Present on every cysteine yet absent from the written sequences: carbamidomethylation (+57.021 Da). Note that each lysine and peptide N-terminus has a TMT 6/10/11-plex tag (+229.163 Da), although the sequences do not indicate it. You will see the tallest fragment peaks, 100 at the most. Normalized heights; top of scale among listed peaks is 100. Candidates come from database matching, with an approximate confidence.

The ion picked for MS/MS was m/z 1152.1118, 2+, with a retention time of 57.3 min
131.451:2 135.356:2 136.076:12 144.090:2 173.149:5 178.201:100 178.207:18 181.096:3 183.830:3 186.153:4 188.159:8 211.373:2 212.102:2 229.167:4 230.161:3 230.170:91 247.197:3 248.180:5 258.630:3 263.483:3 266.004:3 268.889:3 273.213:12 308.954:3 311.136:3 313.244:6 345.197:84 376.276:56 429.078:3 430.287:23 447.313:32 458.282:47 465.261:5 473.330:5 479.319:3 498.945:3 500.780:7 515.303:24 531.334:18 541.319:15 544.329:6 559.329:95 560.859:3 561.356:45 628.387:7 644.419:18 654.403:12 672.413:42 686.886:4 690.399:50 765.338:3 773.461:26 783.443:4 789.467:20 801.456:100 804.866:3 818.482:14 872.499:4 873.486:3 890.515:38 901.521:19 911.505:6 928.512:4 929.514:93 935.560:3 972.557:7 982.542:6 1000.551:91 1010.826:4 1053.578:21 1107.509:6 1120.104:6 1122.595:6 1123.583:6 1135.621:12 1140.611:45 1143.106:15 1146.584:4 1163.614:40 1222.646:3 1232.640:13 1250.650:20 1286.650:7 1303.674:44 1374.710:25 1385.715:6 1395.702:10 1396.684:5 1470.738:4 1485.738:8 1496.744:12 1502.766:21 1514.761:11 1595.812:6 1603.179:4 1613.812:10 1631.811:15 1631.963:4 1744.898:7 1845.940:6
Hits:
- DLTLEQAYSYTVENAK: 99%
Mass error: -0.3 ppm; Explained intensity: 81%; Bond coverage: 15 of 15; Protein match: Tryptophan--tRNA ligase, cytoplasmic (Wars1, P32921); Protein positions: 209-224; Protein's organism: Mus musculus; Measured neutral mass: 2302.209 Da
Peak annotations: [(136.08, "imm Y"), (230.17, "intact tag"), (345.20, "b1"), (376.28, "y1"), (430.29, "a2"), (447.31, "y2"), (458.28, "b2"), (531.33, "a3"), (541.32, "b3-H2O"), (544.33, "y3-NH3"), (559.33, "b3"), (561.36, "y3"), (644.42, "a4"), (654.40, "b4-H2O"), (672.41, "b4"), (690.40, "y4"), (773.46, "a5"), (783.44, "b5-H2O"), (789.47, "y5"), (801.46, "b5"), (872.50, "y6-H2O"), (873.49, "y6-NH3"), (890.52, "y6"), (901.52, "a6"), (911.51, "b6-H2O"), (929.51, "b6"), (972.56, "a7"), (982.54, "b7-H2O"), (1000.55, "b7"), (1053.58, "y7"), (1122.60, "y8-H2O"), (1123.58, "y8-NH3"), (1135.62, "a8"), (1140.61, "y8"), (1143.11, "precursor-H2O^2"), (1146.58, "b8-NH3"), (1163.61, "b8"), (1222.65, "a9"), (1232.64, "b9-H2O"), (1250.65, "b9"), (1286.65, "y9-NH3"), (1303.67, "y9"), (1374.71, "y10"), (1395.70, "b10-H2O"), (1396.68, "b10-NH3"), (1485.74, "y11-NH3"), (1496.74, "b11-H2O"), (1502.77, "y11"), (1514.76, "b11"), (1595.81, "b12-H2O"), (1631.81, "y12"), (1744.90, "y13"), (1845.94, "y14")]

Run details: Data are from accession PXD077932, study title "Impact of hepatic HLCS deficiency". Taxon: Mus musculus. Recorded for this sample: run type: fraction series; material: liver; genotype: Hlcs floxed; time: 24 h fasted; tmt mix: eGFP-injected control and iCre-injected Hlcs liver knockout; fraction: 2. Enzymatic digestion was performed using trypsin. The instrument was Orbitrap Fusion Lumos, and the fragmentation method was HCD.